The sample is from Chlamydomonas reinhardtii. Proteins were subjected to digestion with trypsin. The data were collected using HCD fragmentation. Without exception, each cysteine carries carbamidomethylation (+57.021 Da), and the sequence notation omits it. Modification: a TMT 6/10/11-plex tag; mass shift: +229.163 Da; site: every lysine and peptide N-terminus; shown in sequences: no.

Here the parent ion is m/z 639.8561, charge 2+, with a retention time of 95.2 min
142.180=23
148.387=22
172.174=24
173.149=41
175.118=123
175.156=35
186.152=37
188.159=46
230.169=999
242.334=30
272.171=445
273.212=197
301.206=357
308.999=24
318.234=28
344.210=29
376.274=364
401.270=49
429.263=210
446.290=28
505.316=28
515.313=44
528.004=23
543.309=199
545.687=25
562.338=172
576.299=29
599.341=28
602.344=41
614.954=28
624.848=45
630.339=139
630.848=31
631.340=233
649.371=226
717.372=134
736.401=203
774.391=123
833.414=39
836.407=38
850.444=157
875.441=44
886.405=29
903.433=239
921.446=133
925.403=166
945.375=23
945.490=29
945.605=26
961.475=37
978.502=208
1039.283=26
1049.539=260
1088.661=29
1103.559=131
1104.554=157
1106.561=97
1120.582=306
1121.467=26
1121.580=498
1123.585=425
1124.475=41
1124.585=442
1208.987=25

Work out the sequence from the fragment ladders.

The precursor sits at m/z 639.8561 with charge 2+, so the neutral mass is 1277.698 Da.

y ladder as read from the C-terminus, with water plus a proton (19.018) as the base:
y1 376.274: +357.256 = K(+229.16)
y2 505.316: +129.042 = E
y3 562.338: +57.022 = G
y4 649.371: +87.033 = S
y5 736.401: +87.030 = S
y6 850.444: +114.043 = N
y7 978.502: +128.058 = Q
Final y -> MH+: 300.20 = A with the terminal +229.16

Start at 1.007 (a proton) and follow the b series from the N-terminus:
b1 301.206: +300.199 = A with the terminal +229.16
b2 429.263: +128.057 = Q
b3 543.309: +114.046 = N
b4 630.339: +87.030 = S
b5 717.372: +87.033 = S
b6 774.391: +57.019 = G
b7 903.433: +129.042 = E
Last b -> MH+ - H2O (whole peptide): 357.26 = K(+229.16)

Result: AQNSSGEK, 1277.698 Da (calculated).

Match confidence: firm
Fragment ions: 230.169 cleaved tag, 376.274 y1, 301.206 b1, 903.433 b7, 631.340 prec-NH3++, 649.371 y4, 429.263 b2, 978.502 y7, 736.401 y5, 543.309 b3, 273.212 a1, 562.338 y3, 850.444 y6, 630.339 b4, 717.372 b5, 774.391 b6, 401.270 a2, 515.313 a3, 875.441 a7, 602.344 a4, 833.414 y6-NH3, 961.475 y7-NH3, 630.848 prec-H2O++, 886.405 b7-NH3, 505.316 y2